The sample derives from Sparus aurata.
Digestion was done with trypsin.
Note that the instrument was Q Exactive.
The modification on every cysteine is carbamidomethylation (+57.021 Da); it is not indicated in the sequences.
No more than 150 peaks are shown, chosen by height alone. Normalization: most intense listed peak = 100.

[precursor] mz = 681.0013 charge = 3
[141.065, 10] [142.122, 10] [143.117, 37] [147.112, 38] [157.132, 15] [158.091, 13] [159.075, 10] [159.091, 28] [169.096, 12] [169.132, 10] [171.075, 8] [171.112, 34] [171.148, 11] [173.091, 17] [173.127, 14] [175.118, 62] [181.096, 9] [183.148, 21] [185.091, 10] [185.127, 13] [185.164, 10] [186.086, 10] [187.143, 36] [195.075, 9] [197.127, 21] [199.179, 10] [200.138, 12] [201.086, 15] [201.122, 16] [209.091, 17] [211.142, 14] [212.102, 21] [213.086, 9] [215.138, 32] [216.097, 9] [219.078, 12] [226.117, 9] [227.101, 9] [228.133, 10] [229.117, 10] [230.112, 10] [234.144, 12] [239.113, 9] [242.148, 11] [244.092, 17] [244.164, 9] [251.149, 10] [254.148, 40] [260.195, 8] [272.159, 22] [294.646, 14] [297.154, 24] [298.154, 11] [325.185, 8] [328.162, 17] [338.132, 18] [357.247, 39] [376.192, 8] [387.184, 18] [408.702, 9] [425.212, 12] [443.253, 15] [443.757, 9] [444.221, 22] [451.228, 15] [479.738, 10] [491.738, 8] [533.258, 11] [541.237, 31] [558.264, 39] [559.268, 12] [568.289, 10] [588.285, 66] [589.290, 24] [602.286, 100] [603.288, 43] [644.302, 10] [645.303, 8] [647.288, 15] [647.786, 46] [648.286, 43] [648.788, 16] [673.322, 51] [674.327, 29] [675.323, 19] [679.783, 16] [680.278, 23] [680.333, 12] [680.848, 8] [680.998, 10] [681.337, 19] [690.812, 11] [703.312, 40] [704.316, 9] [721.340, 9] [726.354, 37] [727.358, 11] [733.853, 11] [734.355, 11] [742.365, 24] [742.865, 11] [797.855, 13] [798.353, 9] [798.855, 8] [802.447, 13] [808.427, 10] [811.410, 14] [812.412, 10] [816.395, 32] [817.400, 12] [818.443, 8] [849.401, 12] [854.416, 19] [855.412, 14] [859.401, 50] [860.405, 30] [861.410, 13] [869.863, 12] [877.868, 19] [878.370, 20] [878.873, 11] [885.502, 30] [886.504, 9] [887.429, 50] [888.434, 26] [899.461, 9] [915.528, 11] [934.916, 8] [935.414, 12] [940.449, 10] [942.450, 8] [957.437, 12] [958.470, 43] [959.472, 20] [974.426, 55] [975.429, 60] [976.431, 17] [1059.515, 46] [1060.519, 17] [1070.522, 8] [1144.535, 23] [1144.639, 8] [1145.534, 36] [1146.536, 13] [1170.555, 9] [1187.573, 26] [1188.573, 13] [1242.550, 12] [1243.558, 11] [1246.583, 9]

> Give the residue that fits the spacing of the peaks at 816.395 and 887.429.
That is a gap of 71.034, so it matches alanine (A) (residue mass 71.037).

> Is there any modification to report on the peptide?
Nope.

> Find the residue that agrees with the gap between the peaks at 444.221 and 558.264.
Gap 114.043: asparagine (N), residue mass 114.043.

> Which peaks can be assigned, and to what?
175.12  y1+
451.23  y3+
226.12  y3++
588.29  y4+
294.65  y4++
703.31  y5+
816.40  y6+
408.70  y6++
887.43  y7+
958.47  y8+
479.74  y8++
1059.52  y9+
1187.57  y10+
742.37  y13++
158.09  b2++
444.22  b3+
558.26  b4+
328.16  b5++
726.35  b6+
854.42  b7+
491.74  b8++
940.45  y8-H2O+
1170.56  y10-NH3+
733.85  y13-NH3++
298.15  b2-NH3+
541.24  b4-NH3+
533.26  b9-H2O++
681.00  parent+++
297.15  internal-PAQ
425.21  internal-PAQQ
159.09  Imm-W
559.27  b4+ M+1
589.29  y4+ M+1
681.34  parent+++ M+1
704.32  y5+ M+1
727.36  b6+ M+1
734.36  y13-NH3++ M+1
742.87  y13++ M+1
817.40  y6+ M+1
888.43  y7+ M+1
959.47  y8+ M+1
1060.52  y9+ M+1
1188.57  y10+ M+1

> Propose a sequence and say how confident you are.
KWENPAQQTAALDHFER, firm
Looks chimeric with: M[Oxidation]ATQLSGAVMPIK (2+), giving y1+ 147.11, b2+ 219.08, y2+ 260.20, y3+ 357.25, y8+ 802.45, y9+ 915.53, y11+ 1144.64